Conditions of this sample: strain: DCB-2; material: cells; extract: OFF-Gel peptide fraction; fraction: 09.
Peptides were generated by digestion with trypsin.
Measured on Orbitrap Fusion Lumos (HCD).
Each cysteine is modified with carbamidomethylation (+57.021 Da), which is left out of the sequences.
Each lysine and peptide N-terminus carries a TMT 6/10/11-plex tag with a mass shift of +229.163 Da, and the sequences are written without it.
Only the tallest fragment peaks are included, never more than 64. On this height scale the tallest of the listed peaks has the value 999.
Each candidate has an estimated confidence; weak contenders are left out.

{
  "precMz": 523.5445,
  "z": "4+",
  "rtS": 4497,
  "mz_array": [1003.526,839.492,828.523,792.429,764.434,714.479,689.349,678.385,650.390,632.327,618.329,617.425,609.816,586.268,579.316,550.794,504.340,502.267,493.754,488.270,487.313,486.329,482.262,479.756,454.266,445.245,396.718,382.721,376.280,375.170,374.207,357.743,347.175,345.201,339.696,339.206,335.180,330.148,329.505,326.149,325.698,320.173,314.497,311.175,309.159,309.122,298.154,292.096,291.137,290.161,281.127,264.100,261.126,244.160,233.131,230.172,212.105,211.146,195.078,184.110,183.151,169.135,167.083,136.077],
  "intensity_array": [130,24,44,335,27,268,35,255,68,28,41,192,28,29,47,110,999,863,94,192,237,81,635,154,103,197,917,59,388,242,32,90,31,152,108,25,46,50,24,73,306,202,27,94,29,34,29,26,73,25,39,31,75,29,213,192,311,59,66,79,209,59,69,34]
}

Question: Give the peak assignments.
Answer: 376.280 y1, 504.340 y2, 617.425 y3, 714.479 y4, 357.743 y4^2+, 828.523 y5, 345.201 b1, 482.262 b2, 579.316 b3, 290.161 b3^2+, 678.385 b4, 339.696 b4^2+, 792.429 b5, 396.718 b5^2+, 445.245 b6^2+, 1003.526 b7, 502.267 b7^2+, 550.794 b8^2+, 632.327 b9^2+, 689.349 b10^2+, 486.329 y2-H2O, 487.313 y2-NH3, 244.160 y2-NH3^2+, 493.754 b7-NH3^2+, 454.266 a2, 650.390 a4, 764.434 a5, 183.151 internal PL-CO, 184.110 internal NP-CO, 211.146 internal PL, 212.105 internal NP, 233.131 internal PY-CO, 261.126 internal PY, 309.159 internal PNP, 311.175 internal PVN, 326.149 internal NPN, 339.206 internal PLQ, 375.170 internal NPY, 586.268 internal PNPYN, 136.077 imm. Y, 230.172 tag ion

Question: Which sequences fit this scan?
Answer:
* DHPVNPNPYNPLQK	very high

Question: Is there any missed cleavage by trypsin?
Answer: None.